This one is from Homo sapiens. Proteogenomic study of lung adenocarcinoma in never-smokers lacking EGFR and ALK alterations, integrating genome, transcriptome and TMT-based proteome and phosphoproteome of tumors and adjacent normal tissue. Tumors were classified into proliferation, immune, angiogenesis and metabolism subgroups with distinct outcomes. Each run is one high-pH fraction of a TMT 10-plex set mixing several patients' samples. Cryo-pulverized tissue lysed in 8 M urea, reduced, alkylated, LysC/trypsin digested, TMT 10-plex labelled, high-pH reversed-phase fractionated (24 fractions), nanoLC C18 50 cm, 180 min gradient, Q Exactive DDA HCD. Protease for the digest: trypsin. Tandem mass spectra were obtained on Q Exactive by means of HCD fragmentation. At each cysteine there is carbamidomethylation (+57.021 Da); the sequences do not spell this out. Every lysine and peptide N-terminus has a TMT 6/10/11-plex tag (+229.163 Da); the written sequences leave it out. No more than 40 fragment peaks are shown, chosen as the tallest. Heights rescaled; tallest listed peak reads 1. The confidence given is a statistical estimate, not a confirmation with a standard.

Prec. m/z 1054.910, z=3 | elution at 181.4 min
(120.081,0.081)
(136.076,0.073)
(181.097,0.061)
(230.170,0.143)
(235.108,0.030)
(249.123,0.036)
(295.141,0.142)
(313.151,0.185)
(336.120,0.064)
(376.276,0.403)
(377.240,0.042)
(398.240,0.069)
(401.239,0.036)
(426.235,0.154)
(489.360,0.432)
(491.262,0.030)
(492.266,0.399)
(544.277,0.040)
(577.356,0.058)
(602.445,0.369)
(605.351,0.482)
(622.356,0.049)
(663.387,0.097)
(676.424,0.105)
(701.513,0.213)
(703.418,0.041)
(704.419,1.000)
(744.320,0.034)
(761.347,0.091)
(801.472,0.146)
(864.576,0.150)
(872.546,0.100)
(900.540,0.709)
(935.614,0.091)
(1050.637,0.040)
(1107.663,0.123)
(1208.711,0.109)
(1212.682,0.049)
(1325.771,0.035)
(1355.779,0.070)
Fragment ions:
mz,ion
376.28,y1
489.36,y2
602.45,y3
701.51,y4
864.58,y5
935.61,y6
1050.64,y7
1107.66,y8
1208.71,y9
1355.78,y10
377.24,b1
492.27,b2
605.35,b3
704.42,b4
801.47,b5
900.54,b6
1212.68,b9
1325.77,b10
577.36,a3
676.42,a4
872.55,a6
235.11,internal AY
249.12,internal FT
295.14,internal PTN-H2O
313.15,internal PTN
336.12,internal YGD
426.24,internal PTNL
622.36,internal PVPTNL
120.08,immonium F
136.08,immonium Y
230.17,tag ion
Top candidate: FDLVPVPTNLYGDFFTGDAYVILK
Match probability: 99%
Other possibilities: -
Modified residues: only the fixed ones
Theoretical neutral mass: 3161.7095 Da
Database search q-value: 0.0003
Protein: Gelsolin (GSN, P06396)
Location: 76-99
Precursor neutral mass: 3161.708 Da